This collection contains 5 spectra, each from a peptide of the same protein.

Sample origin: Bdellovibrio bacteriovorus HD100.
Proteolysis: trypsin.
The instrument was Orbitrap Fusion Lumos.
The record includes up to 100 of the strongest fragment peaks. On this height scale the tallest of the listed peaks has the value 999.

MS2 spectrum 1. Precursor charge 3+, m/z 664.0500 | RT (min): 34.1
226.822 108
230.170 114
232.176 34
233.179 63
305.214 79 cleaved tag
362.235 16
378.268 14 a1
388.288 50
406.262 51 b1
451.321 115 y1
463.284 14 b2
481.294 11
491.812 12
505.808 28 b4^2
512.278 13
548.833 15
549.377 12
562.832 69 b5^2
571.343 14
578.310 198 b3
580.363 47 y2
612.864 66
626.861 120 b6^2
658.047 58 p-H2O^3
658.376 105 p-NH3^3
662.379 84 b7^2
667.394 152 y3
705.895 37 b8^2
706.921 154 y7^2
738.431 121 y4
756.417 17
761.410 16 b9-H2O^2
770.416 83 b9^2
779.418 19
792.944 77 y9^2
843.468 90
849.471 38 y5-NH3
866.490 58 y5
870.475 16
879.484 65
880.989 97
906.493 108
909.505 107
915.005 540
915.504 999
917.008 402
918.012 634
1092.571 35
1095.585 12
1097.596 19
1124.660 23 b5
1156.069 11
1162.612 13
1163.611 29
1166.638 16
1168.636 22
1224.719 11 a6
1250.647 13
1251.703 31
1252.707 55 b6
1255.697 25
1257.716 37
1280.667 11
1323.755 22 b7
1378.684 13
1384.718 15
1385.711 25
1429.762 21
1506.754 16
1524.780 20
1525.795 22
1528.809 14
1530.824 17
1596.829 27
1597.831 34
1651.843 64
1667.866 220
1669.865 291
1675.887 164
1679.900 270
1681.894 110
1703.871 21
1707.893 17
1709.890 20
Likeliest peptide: (+304.21)-TGDK(+304.21)NQASEK(+304.21)
Assignment confidence: high, 99%

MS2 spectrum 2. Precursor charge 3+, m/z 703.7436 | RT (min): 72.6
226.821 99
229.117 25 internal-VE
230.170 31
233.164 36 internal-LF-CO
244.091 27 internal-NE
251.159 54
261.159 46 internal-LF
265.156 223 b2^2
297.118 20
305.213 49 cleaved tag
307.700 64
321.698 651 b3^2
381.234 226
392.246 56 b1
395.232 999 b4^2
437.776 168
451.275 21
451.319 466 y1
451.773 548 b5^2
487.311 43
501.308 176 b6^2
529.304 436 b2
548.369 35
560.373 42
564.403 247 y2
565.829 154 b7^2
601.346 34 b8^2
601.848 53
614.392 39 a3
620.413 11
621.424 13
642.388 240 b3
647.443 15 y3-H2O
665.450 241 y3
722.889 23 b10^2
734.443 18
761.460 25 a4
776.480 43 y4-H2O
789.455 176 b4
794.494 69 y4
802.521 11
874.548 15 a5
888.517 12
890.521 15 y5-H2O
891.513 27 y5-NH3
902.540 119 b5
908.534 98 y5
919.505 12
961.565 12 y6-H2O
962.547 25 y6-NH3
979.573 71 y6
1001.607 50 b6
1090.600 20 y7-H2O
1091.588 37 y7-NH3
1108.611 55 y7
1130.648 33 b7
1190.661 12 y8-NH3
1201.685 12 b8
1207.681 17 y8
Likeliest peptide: (+304.21)-SHLFLVEANETLK(+304.21)
Assignment confidence: high, 99%

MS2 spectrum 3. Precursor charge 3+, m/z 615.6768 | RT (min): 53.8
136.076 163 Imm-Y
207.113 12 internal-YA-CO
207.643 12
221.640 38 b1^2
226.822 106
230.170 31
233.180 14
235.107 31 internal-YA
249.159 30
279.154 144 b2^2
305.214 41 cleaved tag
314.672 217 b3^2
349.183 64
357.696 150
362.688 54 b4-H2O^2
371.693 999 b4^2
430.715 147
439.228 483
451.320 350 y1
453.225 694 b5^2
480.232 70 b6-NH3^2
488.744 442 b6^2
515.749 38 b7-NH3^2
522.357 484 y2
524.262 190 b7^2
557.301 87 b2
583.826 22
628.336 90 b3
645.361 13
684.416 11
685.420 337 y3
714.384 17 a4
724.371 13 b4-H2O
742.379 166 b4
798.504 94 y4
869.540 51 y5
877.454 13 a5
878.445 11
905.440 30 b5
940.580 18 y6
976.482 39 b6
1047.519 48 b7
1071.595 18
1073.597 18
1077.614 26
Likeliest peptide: (+304.21)-HDANYAALYAK(+304.21)
Assignment confidence: high, 99%

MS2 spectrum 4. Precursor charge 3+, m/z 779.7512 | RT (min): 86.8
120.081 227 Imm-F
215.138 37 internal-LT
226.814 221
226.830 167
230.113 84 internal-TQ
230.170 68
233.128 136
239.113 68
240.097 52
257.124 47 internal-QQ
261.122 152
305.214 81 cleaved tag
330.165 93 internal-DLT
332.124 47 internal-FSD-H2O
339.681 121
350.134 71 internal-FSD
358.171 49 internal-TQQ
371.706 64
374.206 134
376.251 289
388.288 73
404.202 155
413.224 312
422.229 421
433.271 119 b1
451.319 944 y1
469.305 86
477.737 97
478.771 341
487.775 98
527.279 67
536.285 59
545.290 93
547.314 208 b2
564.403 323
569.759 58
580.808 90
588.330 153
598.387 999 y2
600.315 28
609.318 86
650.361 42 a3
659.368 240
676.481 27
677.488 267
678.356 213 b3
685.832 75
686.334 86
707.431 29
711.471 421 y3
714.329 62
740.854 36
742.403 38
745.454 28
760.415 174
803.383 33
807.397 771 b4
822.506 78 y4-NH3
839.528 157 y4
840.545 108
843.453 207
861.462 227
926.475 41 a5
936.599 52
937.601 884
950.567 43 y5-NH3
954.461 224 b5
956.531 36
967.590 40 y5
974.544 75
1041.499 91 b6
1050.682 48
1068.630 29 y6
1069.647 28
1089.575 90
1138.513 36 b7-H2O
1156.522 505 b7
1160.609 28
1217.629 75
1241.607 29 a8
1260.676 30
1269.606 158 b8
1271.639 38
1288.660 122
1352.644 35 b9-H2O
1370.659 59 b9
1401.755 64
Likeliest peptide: (+304.21)-QNMEFSDLTQQLFK(+304.21)
Assignment confidence: high, 99%

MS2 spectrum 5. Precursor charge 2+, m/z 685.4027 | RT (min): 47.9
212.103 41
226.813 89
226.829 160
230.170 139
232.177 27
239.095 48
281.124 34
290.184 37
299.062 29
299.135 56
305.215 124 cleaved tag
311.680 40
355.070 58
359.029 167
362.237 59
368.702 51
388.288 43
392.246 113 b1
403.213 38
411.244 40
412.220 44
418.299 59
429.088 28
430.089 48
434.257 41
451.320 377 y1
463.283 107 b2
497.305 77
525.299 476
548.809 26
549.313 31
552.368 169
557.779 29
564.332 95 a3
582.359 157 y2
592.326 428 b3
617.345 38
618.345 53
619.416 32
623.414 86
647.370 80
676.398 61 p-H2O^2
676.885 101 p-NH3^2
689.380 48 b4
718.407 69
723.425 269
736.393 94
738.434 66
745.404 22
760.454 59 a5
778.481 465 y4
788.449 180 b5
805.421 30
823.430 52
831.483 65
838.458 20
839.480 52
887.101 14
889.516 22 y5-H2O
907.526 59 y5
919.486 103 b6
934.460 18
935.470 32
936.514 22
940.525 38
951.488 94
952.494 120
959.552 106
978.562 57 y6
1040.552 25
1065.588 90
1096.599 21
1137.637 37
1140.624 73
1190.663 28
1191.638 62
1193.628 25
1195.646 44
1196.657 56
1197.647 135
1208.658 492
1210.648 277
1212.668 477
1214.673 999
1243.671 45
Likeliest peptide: (+304.21)-SAEPVMK(+304.21)
Assignment confidence: high, 99%
Looks chimeric with: (+304.21)-GYPNSQYTTDATK(+304.21), charge 3, m/z 685.36; its peaks: 525.299 (b2), 552.368 (y2), 736.393 (b4), 738.434 (y4), 823.430 (b5), 839.480 (y5), 940.525 (y6), 951.488 (b6)

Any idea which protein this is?
Adventurous gliding motility protein U (agmU, Q6MMZ1).

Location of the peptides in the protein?
SHLFLVEANETLK (336-348), QNMEFSDLTQQLFK (407-420), SAEPVMK (463-469), HDANYAALYAK (470-480), TGDKNQASEK (610-619).

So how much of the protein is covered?
In residues: 55 of 1237, or 4%.